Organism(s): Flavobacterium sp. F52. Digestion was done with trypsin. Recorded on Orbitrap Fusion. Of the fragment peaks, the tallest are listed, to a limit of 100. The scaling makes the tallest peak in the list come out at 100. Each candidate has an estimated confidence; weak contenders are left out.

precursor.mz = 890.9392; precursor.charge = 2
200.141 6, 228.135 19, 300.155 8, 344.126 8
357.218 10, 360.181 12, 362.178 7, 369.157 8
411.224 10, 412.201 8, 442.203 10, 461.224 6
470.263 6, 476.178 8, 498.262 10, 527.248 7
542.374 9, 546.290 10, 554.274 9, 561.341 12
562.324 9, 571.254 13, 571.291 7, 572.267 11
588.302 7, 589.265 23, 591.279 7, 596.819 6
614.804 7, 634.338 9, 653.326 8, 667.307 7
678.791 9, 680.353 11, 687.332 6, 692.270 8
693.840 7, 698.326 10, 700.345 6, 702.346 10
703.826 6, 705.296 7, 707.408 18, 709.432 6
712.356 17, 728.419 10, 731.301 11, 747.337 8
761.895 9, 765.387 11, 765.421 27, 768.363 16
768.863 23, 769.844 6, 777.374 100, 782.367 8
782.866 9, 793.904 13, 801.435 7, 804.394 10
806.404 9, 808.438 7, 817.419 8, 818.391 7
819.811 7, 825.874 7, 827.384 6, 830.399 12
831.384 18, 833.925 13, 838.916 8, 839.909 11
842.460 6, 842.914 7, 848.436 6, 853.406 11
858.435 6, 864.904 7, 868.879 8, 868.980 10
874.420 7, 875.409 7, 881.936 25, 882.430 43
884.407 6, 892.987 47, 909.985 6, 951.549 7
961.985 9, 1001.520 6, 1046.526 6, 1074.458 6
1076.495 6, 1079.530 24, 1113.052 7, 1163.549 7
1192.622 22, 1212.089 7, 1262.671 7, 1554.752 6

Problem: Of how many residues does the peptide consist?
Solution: Residue count: 15.

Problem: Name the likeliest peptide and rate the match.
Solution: NIMTELENEFGKEVK, 99%

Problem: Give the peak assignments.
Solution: a2+ 200.141, b2+ 228.135, y3-H2O+ 357.218, b5-H2O+ 571.254, y10-NH3++ 588.302, b5+ 589.265, y10++ 596.819, b6+ 702.346, b12++ 703.826, y6+ 707.408, b13++ 768.363, y13-NH3++ 768.863, y13++ 777.374, b7+ 831.384, y14++ 833.925, precursor-H2O++ 881.936, precursor-NH3++ 882.430, b9+ 1074.458, y9+ 1079.530, y10+ 1192.622

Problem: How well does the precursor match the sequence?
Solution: Computed m/z 890.9429, giving -4.2 ppm error.

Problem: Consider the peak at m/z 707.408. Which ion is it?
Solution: At m/z 707.408: y6+, corresponding to the last 6 residues (FGKEVK), charge 1+.